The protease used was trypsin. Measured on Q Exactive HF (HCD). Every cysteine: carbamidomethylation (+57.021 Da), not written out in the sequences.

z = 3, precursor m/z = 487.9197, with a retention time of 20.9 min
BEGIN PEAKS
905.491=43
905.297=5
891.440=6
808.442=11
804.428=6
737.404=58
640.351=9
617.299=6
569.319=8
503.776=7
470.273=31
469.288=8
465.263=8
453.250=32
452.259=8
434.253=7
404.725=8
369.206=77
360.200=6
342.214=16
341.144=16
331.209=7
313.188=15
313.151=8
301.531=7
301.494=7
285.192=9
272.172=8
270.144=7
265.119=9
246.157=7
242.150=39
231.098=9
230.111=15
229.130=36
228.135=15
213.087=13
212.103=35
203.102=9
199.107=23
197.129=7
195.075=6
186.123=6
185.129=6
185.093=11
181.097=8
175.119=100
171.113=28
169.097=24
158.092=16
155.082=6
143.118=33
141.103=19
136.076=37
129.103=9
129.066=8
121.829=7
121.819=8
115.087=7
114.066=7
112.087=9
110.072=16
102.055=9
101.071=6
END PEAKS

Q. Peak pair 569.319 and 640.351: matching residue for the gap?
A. Gap 71.032: alanine (A), residue mass 71.037.

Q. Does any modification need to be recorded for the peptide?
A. No, nothing to report.

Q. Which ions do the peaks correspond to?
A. 175.119 [y1] | 369.206 [y7++] | 737.404 [y7] | 905.491 [y9] | 212.103 [b3-H2O] | 453.250 [y9++] | 171.113 [internal PT-CO] | 169.097 [internal PA] | 199.107 [internal PT] | 141.103 [internal PA-CO] | 158.092 [y1-NH3] | 341.144 [b4-H2O] | 110.072 [imm H] | 230.111 [b3] | 213.087 [internal TE-H2O] | 808.442 [y8] | 112.087 [imm R-NH3] | 640.351 [y6] | 102.055 [imm E] | 203.102 [internal TE-CO] | 231.098 [internal TE] | 569.319 [y5] | 129.066 [b2] | 181.097 [internal PT-H2O] | 404.725 [y8++] | 331.209 [y3] | 503.776 [y10++] | 270.144 [internal TPA] | 101.071 [a2] | 360.200 [y7-H2O++]

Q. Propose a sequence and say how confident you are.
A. GATEPTPAPATHGVR
Match probability: 99%